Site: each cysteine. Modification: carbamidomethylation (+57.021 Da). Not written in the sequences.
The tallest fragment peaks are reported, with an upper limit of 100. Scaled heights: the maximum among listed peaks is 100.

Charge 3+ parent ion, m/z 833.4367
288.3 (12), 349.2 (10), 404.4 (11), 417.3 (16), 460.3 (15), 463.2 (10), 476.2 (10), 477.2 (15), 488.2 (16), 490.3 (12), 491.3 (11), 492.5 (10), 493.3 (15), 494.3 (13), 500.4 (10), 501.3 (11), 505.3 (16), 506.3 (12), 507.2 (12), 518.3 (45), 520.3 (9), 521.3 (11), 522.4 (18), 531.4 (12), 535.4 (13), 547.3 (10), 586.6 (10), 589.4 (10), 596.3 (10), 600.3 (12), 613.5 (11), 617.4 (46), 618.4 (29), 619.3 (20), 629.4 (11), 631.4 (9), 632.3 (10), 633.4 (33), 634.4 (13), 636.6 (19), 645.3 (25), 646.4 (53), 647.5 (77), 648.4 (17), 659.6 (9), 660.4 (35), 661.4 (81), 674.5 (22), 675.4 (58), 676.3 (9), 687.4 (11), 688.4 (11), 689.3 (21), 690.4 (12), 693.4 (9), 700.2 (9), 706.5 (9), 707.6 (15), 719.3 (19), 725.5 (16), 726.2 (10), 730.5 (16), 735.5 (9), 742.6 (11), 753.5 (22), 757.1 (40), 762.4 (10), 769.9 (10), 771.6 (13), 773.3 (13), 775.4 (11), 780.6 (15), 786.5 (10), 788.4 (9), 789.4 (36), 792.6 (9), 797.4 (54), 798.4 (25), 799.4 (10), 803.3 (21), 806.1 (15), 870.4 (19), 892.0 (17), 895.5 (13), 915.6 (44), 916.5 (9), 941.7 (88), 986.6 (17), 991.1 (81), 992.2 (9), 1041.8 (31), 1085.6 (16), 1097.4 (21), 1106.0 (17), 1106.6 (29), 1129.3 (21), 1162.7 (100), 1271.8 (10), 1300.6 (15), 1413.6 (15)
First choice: AAVPAWEAVEM(ox)EIVAGQLVTEIR
Chance of being right: 0.90
Mods: oxidation on M11
Molecular formula: C111H180N28O35S
Error: -0.2 ppm
Share of listed intensity explained: 34%
Bonds covered: 15 of 22
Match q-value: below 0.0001
Measured neutral mass: 2497.288 Da
Ions assigned: 288.3 is y2 | 417.3 is y3 | 501.3 is y4-NH3 | 518.3 is y4 | 586.6 is b11++ | 596.3 is b6 | 600.3 is y5-NH3 or y11++ | 617.4 is y5 | 707.6 is b13++ | 725.5 is b7 | 730.5 is y6 | 757.1 is b14++ | 792.6 is b15++ | 895.5 is b9 | 915.6 is y8 | 916.5 is y8 M+1 | 941.7 is b18++ | 986.6 is y9 | 991.1 is b19++ | 1041.8 is b20++ | 1085.6 is y10 | 1129.3 is y20++ | 1162.7 is b22++ | 1300.6 is b12 | 1413.6 is b13

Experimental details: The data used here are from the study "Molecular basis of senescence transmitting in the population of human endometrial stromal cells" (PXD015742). Sample species: Homo sapiens. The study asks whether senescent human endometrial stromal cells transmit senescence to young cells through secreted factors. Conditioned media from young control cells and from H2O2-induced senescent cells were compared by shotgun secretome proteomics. Sample conditions: strain: endometrial stromal cells from menstrual blood; material: conditioned medium (secretome); treatment: untreated (young control); medium: serum-free DMEM/F12, 16 h conditioning. The enzyme used for digestion was trypsin. Run on LTQ Orbitrap Velos. Expect fragment mass errors of up to 0.5 m/z.